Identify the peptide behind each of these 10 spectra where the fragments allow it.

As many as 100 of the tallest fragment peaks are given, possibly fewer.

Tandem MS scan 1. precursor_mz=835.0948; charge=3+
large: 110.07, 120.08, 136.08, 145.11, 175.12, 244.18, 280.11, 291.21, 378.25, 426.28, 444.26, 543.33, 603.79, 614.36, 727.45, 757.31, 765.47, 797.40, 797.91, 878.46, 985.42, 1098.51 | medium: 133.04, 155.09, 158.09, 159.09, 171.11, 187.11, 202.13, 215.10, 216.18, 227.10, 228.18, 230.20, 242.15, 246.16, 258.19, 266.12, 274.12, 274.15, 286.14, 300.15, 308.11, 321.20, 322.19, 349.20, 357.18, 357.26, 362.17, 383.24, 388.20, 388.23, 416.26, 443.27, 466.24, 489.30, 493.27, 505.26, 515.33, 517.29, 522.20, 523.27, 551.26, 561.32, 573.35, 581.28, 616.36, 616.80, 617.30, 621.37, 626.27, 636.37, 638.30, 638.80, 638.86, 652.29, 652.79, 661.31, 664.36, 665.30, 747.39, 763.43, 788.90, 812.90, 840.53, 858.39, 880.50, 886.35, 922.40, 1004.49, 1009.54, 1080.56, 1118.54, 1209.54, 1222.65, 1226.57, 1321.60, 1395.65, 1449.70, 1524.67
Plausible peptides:
- (itraq4)-LGEVALLQGNHQIVEMC(cam)YQR as its M+1 isotope - 0.98
Modifications: an iTRAQ 4-plex tag on the N-terminus and carbamidomethylation on C17
Peak assignments: 110.07 imm H; 133.04 imm C(cam); 136.08 imm Y; 145.11 tag ion; 158.09 y1-17; 175.12 y1; 230.20 a1; 258.19 b1; 300.15 internal-EVA; 357.18 internal-GEVA; 416.26 a3; 444.26 b3; 466.24 y3; 515.33 a4; 543.33 b4; 614.36 b5; 626.27 y4; 638.86 b11^2; 727.45 b6; 757.31 y5; 840.53 b7; 886.35 y6; 985.42 y7; 1098.51 y8; 1209.54 y9-17; 1226.57 y9

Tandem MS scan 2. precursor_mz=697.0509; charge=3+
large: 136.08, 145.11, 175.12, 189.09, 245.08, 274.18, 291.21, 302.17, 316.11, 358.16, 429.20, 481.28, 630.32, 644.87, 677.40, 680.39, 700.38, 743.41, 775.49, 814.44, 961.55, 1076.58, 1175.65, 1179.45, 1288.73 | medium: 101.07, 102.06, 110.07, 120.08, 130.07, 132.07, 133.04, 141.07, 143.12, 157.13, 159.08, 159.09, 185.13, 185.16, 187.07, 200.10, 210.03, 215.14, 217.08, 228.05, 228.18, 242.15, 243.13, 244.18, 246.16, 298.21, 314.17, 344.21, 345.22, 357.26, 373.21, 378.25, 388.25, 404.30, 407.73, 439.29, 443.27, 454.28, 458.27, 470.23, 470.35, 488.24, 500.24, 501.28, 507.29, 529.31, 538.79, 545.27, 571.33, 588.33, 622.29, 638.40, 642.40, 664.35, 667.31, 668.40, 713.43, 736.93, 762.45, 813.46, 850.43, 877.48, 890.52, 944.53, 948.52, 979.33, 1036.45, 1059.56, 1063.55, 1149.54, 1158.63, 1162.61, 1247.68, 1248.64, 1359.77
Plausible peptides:
- (itraq4)-VLISSLQDC(cam)LHGIESK(itraq4) as its M+2 isotope - 0.65
- (itraq4)-VLISSLQ(deam)DC(cam)LHGIESK(itraq4) as its M+1 isotope - 0.05
- another sequence or form - 0.30
Peak assignments (first sequence): 101.07 imm Q; 102.06 imm E; 110.07 imm H; 133.04 imm C(cam); 145.11 tag ion; 244.18 b1; 291.21 y1; 302.17 y4-17^2; 357.26 b2; 378.25 y2; 407.73 y6^2; 470.35 b3; 507.29 y3; 677.40 y5

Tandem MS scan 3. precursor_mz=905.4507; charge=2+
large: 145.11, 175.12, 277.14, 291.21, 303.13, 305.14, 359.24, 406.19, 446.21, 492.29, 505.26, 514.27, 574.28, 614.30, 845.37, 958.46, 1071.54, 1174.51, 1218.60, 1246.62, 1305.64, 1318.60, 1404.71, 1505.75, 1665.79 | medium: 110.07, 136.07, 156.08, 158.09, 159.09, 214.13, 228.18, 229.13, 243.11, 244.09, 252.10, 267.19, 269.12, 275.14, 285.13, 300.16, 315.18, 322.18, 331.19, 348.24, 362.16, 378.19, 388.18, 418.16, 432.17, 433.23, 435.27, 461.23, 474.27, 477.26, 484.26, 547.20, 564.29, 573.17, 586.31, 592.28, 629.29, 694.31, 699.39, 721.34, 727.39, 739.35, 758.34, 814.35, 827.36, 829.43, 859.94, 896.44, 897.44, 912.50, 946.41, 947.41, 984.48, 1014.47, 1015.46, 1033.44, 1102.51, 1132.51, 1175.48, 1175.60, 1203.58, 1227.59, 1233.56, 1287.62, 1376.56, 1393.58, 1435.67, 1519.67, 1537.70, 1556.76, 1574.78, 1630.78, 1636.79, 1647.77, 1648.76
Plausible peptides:
- (itraq4)-C(cam)TVSFLLSEDGSGK(itraq4) with a sodium ion in place of a proton (+21.982 Da) (unlocalised) - 0.90
Peak assignments: 145.11 tag ion; 277.14 a1; 291.21 y1; 305.14 b1; 348.24 y2; 378.19 a2; 388.18 b2-18; 406.19 b2; 435.27 y3; 477.26 a3; 492.29 y4; 505.26 b3; 564.29 a4; 574.28 b4-18; 592.28 b4; 629.29 y5; 721.34 b5-18; 739.35 b5; 758.34 y6; 827.36 y7-18; 845.37 y7; 896.44 precursor-18^2; 958.46 y8; 1071.54 y9; 1218.60 y10; 1287.62 y11-18; 1305.64 y11; 1318.60 b10; 1404.71 y12; 1505.75 y13; 1519.67 b13

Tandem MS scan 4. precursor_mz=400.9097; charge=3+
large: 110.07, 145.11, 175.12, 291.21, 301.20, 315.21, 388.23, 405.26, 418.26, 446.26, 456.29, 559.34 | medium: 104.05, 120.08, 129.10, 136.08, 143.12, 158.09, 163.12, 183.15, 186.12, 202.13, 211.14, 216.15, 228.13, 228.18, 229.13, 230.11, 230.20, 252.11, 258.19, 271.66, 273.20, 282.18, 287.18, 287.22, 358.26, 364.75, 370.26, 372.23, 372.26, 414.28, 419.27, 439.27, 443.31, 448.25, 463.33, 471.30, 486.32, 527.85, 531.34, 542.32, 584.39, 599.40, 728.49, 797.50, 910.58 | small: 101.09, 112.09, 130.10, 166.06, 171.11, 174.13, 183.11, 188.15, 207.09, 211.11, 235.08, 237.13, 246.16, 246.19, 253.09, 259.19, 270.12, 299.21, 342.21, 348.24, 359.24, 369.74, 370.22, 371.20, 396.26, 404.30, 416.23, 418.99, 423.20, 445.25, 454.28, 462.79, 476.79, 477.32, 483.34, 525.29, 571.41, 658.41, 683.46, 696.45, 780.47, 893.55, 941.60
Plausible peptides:
- (itraq4)-GLMLVHNK(itraq4) as its M+1 isotope - 0.99
Modifications: an iTRAQ 4-plex tag on the N-terminus and an iTRAQ 4-plex tag on K8
Peak assignments: 104.05 imm M; 110.07 imm H; 145.11 tag ion; 174.13 a1; 202.13 b1; 237.13 internal-VH; 252.11 internal-HN; 271.66 y3^2; 273.20 y1-18; 287.22 a2; 291.21 y1; 315.21 b2; 388.23 y2-17; 405.26 y2; 418.26 a3; 446.26 b3; 525.29 y3-17; 531.34 a4; 542.32 y3; 559.34 b4; 658.41 b5

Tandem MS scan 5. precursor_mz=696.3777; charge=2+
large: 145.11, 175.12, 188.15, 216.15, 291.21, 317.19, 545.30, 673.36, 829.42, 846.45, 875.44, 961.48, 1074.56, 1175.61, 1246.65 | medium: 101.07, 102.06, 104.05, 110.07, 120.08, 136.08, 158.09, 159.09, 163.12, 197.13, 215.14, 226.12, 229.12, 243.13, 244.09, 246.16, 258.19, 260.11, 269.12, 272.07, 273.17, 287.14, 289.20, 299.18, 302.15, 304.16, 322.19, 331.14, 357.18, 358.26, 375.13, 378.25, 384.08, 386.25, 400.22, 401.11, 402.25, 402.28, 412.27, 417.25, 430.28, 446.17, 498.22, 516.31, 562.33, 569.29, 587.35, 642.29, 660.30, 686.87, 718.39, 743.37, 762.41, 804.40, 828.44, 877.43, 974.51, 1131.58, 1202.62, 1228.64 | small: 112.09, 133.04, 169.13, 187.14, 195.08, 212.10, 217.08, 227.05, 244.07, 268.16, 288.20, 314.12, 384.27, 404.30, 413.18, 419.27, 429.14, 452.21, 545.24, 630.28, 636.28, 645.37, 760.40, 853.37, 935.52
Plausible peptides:
- (itraq4)-ATLDQMAVLER as its M+1 isotope - 0.99
Modifications: an iTRAQ 4-plex tag on the N-terminus
Peak assignments: 101.07 imm Q; 102.06 imm E; 104.05 imm M; 112.09 imm R-17; 145.11 tag ion; 158.09 y1-17; 175.12 y1; 187.14 internal-TL-28; 188.15 a1; 197.13 internal-TL-18; 215.14 internal-TL; 216.15 b1; 229.12 internal-LD; 243.13 internal-LE; 244.09 internal-DQ; 260.11 internal-QM; 287.14 y2-17; 289.20 a2; 299.18 b2-18; 302.15 internal-MAV; 304.16 y2; 317.19 b2; 331.14 internal-QMA; 357.18 internal-LDQ; 375.13 internal-DQM; 400.22 y3-17; 402.28 a3; 412.27 b3-18; 417.25 y3; 430.28 b3; 446.17 internal-DQMA; 516.31 y4; 545.30 b4; 587.35 y5; 645.37 a5; 673.36 b5; 686.87 precursor-18^2; 718.39 y6; 804.40 b6; 828.44 y7-18; 829.42 y7-17; 846.45 y7; 875.44 b7; 961.48 y8; 974.51 b8; 1074.56 y9; 1175.61 y10

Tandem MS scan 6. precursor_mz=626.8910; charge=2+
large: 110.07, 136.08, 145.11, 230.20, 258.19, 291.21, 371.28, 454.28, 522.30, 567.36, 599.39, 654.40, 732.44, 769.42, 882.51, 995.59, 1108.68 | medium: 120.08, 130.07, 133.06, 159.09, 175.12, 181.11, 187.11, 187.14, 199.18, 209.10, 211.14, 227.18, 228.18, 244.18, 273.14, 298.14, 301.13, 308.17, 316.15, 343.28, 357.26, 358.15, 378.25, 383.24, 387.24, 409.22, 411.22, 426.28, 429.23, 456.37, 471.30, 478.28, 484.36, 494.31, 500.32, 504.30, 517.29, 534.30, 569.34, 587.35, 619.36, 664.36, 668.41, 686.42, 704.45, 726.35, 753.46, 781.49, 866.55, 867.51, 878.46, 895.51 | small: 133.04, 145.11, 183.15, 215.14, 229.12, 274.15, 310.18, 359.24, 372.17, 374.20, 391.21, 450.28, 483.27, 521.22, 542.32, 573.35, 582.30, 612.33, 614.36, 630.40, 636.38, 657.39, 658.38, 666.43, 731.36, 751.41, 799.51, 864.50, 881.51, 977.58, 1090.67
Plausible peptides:
- (itraq4)-LIIN(deam)SLYK(itraq4) - 0.85
- (itraq4)-ILIDSIYK(itraq4) - 0.15
Modifications: an iTRAQ 4-plex tag on the N-terminus, deamidation on N4 and an iTRAQ 4-plex tag on K8
Peak assignments (first sequence): 136.08 imm Y; 145.11 tag ion; 199.18 internal-II-28; 227.18 internal-II; 229.12 internal-IN(deam); 230.20 a1; 258.19 b1; 291.21 y1; 298.14 internal-IN(deam)S-18; 316.15 internal-IN(deam)S; 343.28 a2; 371.28 b2; 429.23 internal-IIN(deam)S; 454.28 y2; 456.37 a3; 484.36 b3; 567.36 y3; 599.39 b4; 636.38 y4-18; 654.40 y4; 668.41 b5-18; 686.42 b5; 751.41 y5-18; 769.42 y5; 781.49 b6-18; 799.51 b6; 864.50 y6-18; 882.51 y6; 977.58 y7-18; 995.59 y7

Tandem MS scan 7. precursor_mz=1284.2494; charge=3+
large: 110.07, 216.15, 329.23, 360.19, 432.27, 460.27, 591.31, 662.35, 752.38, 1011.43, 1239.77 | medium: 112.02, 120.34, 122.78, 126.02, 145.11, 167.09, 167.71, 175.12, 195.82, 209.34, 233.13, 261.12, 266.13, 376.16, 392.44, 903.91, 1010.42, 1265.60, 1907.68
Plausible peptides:
- (itraq4)-AIMMASQSLMC(cam)GHQDVMVAGGMESMSNVPYVMSR as its M+1 isotope - 0.55
- another sequence or form - 0.45
Peak assignments: 110.07 imm H; 145.11 tag ion; 175.12 y1; 216.15 b1; 233.13 internal-PY-28; 261.12 internal-PY; 266.13 internal-HQ; 329.23 b2; 360.19 internal-VPY; 376.16 y3-17; 432.27 a3; 460.27 b3; 591.31 b4; 662.35 b5; 752.38 y6

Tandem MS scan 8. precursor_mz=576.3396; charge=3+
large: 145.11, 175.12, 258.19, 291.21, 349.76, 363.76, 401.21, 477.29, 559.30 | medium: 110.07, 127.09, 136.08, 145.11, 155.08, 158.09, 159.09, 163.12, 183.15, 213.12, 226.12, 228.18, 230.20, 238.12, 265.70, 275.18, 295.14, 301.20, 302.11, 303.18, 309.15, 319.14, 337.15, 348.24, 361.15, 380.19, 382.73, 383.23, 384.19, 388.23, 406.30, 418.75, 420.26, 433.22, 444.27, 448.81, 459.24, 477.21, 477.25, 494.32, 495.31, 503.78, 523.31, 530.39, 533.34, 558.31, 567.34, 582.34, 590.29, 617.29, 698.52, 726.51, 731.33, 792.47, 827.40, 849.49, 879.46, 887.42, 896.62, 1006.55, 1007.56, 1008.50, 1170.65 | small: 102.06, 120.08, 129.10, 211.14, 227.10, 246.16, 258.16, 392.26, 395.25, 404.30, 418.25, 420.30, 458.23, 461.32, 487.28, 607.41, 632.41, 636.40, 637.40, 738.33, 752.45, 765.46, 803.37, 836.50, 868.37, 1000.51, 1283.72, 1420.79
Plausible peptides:
- (itraq4)-LK(itraq4)PVIGVNTDPER as its M+1 isotope - 0.99
Modifications: an iTRAQ 4-plex tag on the N-terminus and an iTRAQ 4-plex tag on K2
Peak assignments: 102.06 imm E; 145.11 tag ion; 158.09 y1-17; 175.12 y1; 230.20 a1; 258.19 b1; 265.70 b2^2; 363.76 b4^2; 384.19 y3-17; 401.21 y3; 420.30 b5^2; 448.81 b6^2; 530.39 b2; 617.29 y5; 698.52 a4; 726.51 b4; 731.33 y6; 887.42 y8; 896.62 b6; 1000.51 y9

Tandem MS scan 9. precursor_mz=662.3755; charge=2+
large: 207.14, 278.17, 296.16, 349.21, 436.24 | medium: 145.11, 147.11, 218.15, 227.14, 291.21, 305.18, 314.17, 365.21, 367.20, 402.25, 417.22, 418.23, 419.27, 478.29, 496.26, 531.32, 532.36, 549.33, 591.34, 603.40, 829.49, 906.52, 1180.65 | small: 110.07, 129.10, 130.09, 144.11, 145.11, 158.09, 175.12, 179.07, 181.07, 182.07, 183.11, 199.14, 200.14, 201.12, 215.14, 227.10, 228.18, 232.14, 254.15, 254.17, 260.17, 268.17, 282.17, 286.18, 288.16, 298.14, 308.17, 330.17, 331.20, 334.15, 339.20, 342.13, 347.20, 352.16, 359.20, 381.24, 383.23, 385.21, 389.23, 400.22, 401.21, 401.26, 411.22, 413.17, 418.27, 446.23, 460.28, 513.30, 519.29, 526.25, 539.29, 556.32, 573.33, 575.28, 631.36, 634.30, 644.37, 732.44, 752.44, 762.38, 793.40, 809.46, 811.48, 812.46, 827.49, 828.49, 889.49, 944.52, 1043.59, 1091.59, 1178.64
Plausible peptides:
- (itraq4)-SGQPGPVGPAGVR as its M+1 isotope - 0.65
- another sequence or form - 0.35
Peak assignments: 145.11 tag ion; 158.09 y1-17; 175.12 y1; 232.14 b1; 389.23 a3; 402.25 y4; 417.22 b3; 496.26 b4-18; 539.29 y6-17; 556.32 y6; 752.44 y8; 809.46 y9; 889.49 y10-17; 906.52 y10; 1091.59 y12

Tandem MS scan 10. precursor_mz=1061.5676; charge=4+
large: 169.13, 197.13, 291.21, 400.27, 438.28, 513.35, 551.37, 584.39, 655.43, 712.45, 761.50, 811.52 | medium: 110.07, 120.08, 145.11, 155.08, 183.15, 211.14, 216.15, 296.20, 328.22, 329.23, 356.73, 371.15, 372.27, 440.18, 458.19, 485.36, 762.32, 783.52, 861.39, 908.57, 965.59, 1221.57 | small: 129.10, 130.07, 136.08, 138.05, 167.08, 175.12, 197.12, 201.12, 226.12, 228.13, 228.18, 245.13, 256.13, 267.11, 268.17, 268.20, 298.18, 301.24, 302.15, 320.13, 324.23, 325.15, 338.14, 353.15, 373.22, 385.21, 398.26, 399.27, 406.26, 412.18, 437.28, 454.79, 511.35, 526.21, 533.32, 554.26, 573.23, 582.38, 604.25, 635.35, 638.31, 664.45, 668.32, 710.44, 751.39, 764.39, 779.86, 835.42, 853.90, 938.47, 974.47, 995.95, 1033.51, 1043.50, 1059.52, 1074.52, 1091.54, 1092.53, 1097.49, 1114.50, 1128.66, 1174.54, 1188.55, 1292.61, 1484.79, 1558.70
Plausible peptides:
- (itraq4)-AIAIAAGVPVVPGTDSPISSLHEAHEFSNTYGFPIIFK(itraq4) as its M+2 isotope - 0.50
- (itraq4)-AIAIAAGVPVVPGTDSPISSLHEAHEFSN(deam)TYGFPIIFK(itraq4) as its M+1 isotope - 0.35
Peak assignments (first sequence): 110.07 imm H; 120.08 imm F; 136.08 imm Y; 145.11 tag ion; 155.08 internal-PG; 169.13 internal-VP-28; 183.15 internal-PI-28; 197.13 internal-VP; 201.12 internal-IS; 211.14 internal-PI; 216.15 b1; 228.13 internal-AGV; 245.13 internal-FP; 256.13 internal-PGT; 267.11 internal-HE; 291.21 y1; 296.20 internal-VPV; 298.18 internal-SPI; 301.24 a2; 302.15 internal-GFP; 320.13 internal-HEA-18; 324.23 internal-PII; 329.23 b2; 338.14 internal-HEA; 371.15 internal-PGTD; 372.27 a3; 385.21 internal-SPIS; 400.27 b3; 438.28 y2; 454.79 y6^2; 458.19 internal-PGTDS; 485.36 a4; 513.35 b4; 551.37 y3; 584.39 b5; 635.35 internal-PISSLH; 655.43 b6; 664.45 y4; 712.45 b7; 761.50 y5; 783.52 a8; 811.52 b8; 908.57 b9; 965.59 y7; 1128.66 y8

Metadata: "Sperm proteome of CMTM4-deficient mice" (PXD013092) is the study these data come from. The specimen is from Mus musculus. Digestion protease: trypsin. Instrument: Q Exactive.